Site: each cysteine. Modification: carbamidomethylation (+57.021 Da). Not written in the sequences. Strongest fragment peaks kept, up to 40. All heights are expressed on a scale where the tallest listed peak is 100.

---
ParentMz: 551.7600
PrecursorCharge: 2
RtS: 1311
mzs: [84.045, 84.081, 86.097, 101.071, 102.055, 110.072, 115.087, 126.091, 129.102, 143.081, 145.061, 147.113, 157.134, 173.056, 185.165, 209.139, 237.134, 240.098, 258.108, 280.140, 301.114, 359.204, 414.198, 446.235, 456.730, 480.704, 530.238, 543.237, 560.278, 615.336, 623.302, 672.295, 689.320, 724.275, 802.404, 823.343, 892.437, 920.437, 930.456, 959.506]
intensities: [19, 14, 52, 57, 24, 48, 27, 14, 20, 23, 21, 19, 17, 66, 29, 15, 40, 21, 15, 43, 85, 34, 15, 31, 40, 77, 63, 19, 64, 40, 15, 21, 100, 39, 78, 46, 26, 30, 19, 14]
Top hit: (carb)-EQLENSPSR (firm)
Elemental formula: C43H71N15O19; Calculated monoisotopic mass: 1101.5051 Da; Precursor mass error: +0.3 ppm; Matched intensity: 52%; Backbone bonds with an ion: 6 of 8; Protein match: Cyclin-T1 (CCNT1, O60563); Location: 17-25; Organism: Homo sapiens; Observed mass: 1101.505 Da; Order not shown by the fragments: P7-R9
Ion assignments: immonium E-H2O 84.05, immonium L/I 86.10, immonium Q 101.07, immonium E 102.06, a1 145.06, b1 173.06, b2 301.11, y3 359.20, b3 414.20, y4 446.24, y8-H2O++ 456.73, b4 543.24, y5 560.28, y6-NH3 672.30, y6 689.32, y7 802.40, y8 930.46

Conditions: Sample organism: Homo sapiens. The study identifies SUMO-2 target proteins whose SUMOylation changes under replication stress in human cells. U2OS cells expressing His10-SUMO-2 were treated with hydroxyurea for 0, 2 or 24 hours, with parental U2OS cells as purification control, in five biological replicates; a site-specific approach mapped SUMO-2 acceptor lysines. Conditions of this sample: strain: U2OS; treatment: hydroxyurea; time: 24 h; extract: His10-SUMO-2 conjugate purification (denaturing). Digestion was done with trypsin. Peptide fragmentation: HCD.